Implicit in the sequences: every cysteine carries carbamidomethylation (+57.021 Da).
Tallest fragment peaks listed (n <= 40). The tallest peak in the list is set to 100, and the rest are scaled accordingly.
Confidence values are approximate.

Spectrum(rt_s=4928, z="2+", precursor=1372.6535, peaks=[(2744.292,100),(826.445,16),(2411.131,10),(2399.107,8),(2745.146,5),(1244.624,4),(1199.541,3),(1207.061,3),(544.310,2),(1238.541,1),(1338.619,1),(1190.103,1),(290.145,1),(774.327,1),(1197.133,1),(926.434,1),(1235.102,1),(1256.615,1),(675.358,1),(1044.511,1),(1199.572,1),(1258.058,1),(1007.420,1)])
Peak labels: 290.145 (y(2)); 826.445 (y(8)); 1044.511 (y(10)); 1244.624 (y(12)); 2411.131 (y(22)); 544.310 (b(5)); 1238.541 (b(11)); 2744.292 (precursor)
Match: SFVPLEDDGFMVYSLSMPPGTALDR 0.90
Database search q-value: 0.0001
Neutral mass: 2743.292 Da
Order taken from the database: S1-V3, P4-L5, E6-M11, V12-Y13, S14-L15, S16-M17, P18-L23, D24-R25

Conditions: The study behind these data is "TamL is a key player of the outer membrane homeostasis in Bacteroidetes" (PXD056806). Sample source (organism): Flavobacterium johnsoniae. Sample details: medium: CYE medium. Proteolysis: trypsin. The mass spectrometer was timsTOF Pro.